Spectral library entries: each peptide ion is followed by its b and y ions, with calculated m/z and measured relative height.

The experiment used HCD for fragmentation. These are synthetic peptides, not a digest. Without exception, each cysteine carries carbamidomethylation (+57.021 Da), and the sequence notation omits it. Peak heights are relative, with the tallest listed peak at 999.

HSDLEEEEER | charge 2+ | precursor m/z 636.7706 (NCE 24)
#1 175.1190 ... 140 "y1"
#2 225.0982 ... 809 "b2"
#3 304.1616 ... 400 "y2"
#4 340.1252 ... 230 "b3"
#5 433.2041 ... 90 "y3"
#6 453.2092 ... 160 "b4"
#7 562.2467 ... 130 "y4"
#8 568.2411 ... 30 "y9^2"
#9 582.2518 ... 150 "b5"
#10 691.2893 ... 180 "y5"
#11 711.2944 ... 80 "b6"
#12 820.3319 ... 250 "y6"
#13 840.3370 ... 100 "b7"
#14 933.4160 ... 280 "y7"
#15 969.3796 ... 310 "b8"
#16 1048.4429 ... 769 "y8"
#17 1098.4222 ... 100 "b9"
#18 1135.4750 ... 999 "y9"

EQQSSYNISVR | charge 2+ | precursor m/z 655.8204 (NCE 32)
#1 175.1190 ... 240 "y1"
#2 258.1085 ... 180 "b2"
#3 274.1874 ... 90 "y2"
#4 361.2194 ... 579 "y3"
#5 386.1670 ... 30 "b3"
#6 474.3035 ... 200 "y4"
#7 588.3464 ... 420 "y5"
#8 751.4097 ... 500 "y6"
#9 838.4418 ... 609 "y7"
#10 925.4738 ... 999 "y8"
#11 1053.5323 ... 579 "y9"

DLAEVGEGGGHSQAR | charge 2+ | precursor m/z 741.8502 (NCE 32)
#1 175.1190 ... 50 "y1"
#2 229.1183 ... 370 "b2"
#3 246.1561 ... 40 "y2"
#4 300.1554 ... 360 "b3"
#5 374.2146 ... 30 "y3"
#6 385.1886 ... 40 "y8^2"
#7 429.1980 ... 310 "b4"
#8 449.7099 ... 10 "y9^2"
#9 461.2467 ... 80 "y4"
#10 478.2206 ... 130 "y10^2"
#11 527.7549 ... 200 "y11^2"
#12 528.2664 ... 90 "b5"
#13 585.2878 ... 20 "b6"
#14 592.2762 ... 70 "y12^2"
#15 598.3056 ... 40 "y5"
#16 627.7947 ... 120 "y13^2"
#17 655.3270 ... 50 "y6"
#18 684.3367 ... 30 "y14^2"
#19 712.3485 ... 80 "y7"
#20 769.3700 ... 390 "y8"
#21 898.4126 ... 160 "y9"
#22 955.4340 ... 999 "y10"
#23 1054.5024 ... 360 "y11"
#24 1183.5450 ... 150 "y12"
#25 1237.5443 ... 10 "b13"
#26 1254.5822 ... 60 "y13"

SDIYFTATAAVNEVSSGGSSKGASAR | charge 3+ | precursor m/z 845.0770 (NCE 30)
#1 175.1190 ... 180 "y1"
#2 203.0663 ... 120 "b2"
#3 246.1561 ... 40 "y2"
#4 316.1503 ... 899 "b3"
#5 461.2467 ... 220 "y5"
#6 479.2137 ... 220 "b4"
#7 526.2599 ... 40 "y12^2"
#8 626.2820 ... 60 "b5"
#9 640.3155 ... 60 "y14^2"
#10 697.3369 ... 320 "y15^2"
#11 746.8712 ... 340 "y16^2"
#12 763.4057 ... 40 "y8"
#13 782.3897 ... 460 "y17^2"
#14 817.9083 ... 659 "y18^2"
#15 820.4272 ... 140 "y9"
#16 868.4321 ... 679 "y19^2"
#17 877.4486 ... 180 "y10"
#18 903.9507 ... 579 "y20^2"
#19 954.4745 ... 999 "y21^2"
#20 964.4807 ... 220 "y11"
#21 1028.0087 ... 739 "y22^2"
#22 1051.5127 ... 719 "y12"
#23 1101.0215 ... 160 "b23^2"
#24 1109.5404 ... 320 "y23^2"
#25 1150.5811 ... 280 "y13"
#26 1279.6237 ... 140 "y14"
#27 1393.6666 ... 340 "y15"
#28 1492.7350 ... 120 "y16"
#29 1563.7721 ... 60 "y17"

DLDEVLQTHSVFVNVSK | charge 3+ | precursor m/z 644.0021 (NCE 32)
#1 147.1128 ... 220 "y1"
#2 229.1183 ... 989 "b2"
#3 234.1448 ... 649 "y2"
#4 333.2133 ... 180 "y3"
#5 344.1452 ... 999 "b3"
#6 447.2562 ... 330 "y4"
#7 473.1878 ... 210 "b4"
#8 508.7798 ... 180 "y9^2"
#9 526.2563 ... 90 "b9^2"
#10 546.3246 ... 150 "y5"
#11 559.3036 ... 240 "y10^2"
#12 572.2562 ... 70 "b5"
#13 623.3329 ... 150 "y11^2"
#14 679.8750 ... 649 "y12^2"
#15 685.3403 ... 60 "b6"
#16 692.8408 ... 20 "b12^2"
#17 693.3930 ... 300 "y6"
#18 729.4092 ... 390 "y13^2"
#19 792.4614 ... 140 "y7"
#20 793.9305 ... 210 "y14^2"
#21 799.3965 ... 20 "b14^2"
#22 851.4440 ... 779 "y15^2"
#23 879.4935 ... 360 "y8"
#24 1016.5524 ... 330 "y9"
#25 1117.6000 ... 330 "y10"
#26 1245.6586 ... 130 "y11"
#27 1358.7427 ... 50 "y12"